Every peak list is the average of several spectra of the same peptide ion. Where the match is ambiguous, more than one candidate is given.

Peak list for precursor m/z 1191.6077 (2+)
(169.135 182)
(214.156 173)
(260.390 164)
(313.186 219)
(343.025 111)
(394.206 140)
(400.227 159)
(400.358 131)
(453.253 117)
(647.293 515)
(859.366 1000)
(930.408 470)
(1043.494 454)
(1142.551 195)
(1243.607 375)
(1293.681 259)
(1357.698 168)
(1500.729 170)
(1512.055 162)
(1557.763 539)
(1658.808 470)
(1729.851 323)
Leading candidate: QIASGPVATGGSITVLAPDSC[+57.0215]QPR (very strong)
PTMs: carbamidomethylation on C21
Elemental formula: C100H168N30O35S
Intensity explained: 75%
Backbone bonds with an ion: 11 of 23
Stretches of unproven order: Q1-A3, S4-V7, G11-I13, P18-D19, S20-R24
Peak assignments:
a2: 214.156
b3: 313.186
y5: 647.293
y7: 859.366
y8: 930.408
y9: 1043.494
y10: 1142.551
y11: 1243.607
y14: 1500.729
y15: 1557.763
y16: 1658.808
y17: 1729.851

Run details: The material is from Escherichia coli. Frag. method: HCD.